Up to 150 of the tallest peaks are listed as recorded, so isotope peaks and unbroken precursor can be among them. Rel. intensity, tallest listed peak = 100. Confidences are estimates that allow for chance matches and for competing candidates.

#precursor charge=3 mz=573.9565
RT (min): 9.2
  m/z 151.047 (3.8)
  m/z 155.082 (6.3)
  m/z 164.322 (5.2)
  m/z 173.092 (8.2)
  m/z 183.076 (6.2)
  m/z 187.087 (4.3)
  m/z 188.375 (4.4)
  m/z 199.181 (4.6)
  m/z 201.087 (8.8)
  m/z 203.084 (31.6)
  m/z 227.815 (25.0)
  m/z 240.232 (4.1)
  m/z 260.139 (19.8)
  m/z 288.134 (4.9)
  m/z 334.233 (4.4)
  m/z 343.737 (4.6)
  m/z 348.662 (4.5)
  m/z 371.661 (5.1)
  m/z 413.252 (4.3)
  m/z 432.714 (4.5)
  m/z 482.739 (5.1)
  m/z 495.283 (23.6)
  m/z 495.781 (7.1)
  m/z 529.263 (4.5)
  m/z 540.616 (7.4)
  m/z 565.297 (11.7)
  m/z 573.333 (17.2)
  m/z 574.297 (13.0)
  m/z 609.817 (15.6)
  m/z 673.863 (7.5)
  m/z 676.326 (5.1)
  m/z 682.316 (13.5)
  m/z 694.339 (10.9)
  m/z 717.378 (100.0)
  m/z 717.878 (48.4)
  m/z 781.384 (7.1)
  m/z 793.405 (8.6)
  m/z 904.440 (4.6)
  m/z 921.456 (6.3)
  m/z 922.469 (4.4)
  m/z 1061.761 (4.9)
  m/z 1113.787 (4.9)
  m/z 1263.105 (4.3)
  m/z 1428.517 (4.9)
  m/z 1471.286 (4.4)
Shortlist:
- EAADKANVQVEAFAEK - highly likely, 90%
Modifications: none; Chemical formula: C74H118N20O27; Calculated monoisotopic mass: 1718.8475 Da; Precursor error: +0.1 ppm; Explained intensity: 19%; Bond coverage: 5 of 15; Neutral mass: 1718.848 Da
Ion assignments:
173.092: a2
183.076: b2-18
201.087: b2
413.252: int. KANV
565.297: y5
676.326: y6-18
682.316: b7-18
694.339: y6
781.384: b8-18
793.405: y7
904.440: y8-17
921.456: y8

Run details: Recorded for this sample: material: bacterial colonies isolated from retail chicken meat; medium: selective agar, microaerobic, 37 °C; extract: whole-cell lysate, in-gel trypsin digest. Proteins were digested with trypsin. The spectra were recorded on Orbitrap Exploris 240.